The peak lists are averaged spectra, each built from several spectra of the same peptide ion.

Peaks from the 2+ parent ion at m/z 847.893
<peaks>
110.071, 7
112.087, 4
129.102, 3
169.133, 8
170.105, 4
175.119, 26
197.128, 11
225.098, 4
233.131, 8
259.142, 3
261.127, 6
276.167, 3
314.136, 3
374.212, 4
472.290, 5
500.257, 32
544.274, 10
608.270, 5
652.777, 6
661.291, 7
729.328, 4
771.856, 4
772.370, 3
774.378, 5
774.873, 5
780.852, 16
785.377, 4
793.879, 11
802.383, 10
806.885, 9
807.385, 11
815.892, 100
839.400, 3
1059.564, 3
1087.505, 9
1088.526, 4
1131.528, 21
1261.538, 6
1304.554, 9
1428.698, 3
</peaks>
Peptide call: M(ox)LLPDTVGTGGDSHTR with a sodium ion in place of a proton (+21.982 Da); the site is not settled, probability 0.99
Taxon: Escherichia coli
Ion assignments: [(110.071, "H immonium"), (112.087, "R-NH3 immonium"), (175.119, "y1"), (197.128, "b2-CH4SO"), (233.131, "a2"), (259.142, "y2-NH3"), (261.127, "b2"), (276.167, "y2"), (374.212, "b3"), (500.257, "y4"), (544.274, "b5-CH4SO"), (608.270, "b5"), (652.777, "y13-NH3++"), (661.291, "y13++"), (729.328, "y7"), (774.378, "y15++"), (774.873, "y15++ isotope"), (815.892, "precursor-CH4SO++"), (1087.505, "y11"), (1088.526, "y11 isotope"), (1131.528, "b12-CH4SO"), (1304.554, "y13-NH3")]

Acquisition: This one is from Escherichia coli. Fragment ions were generated by HCD.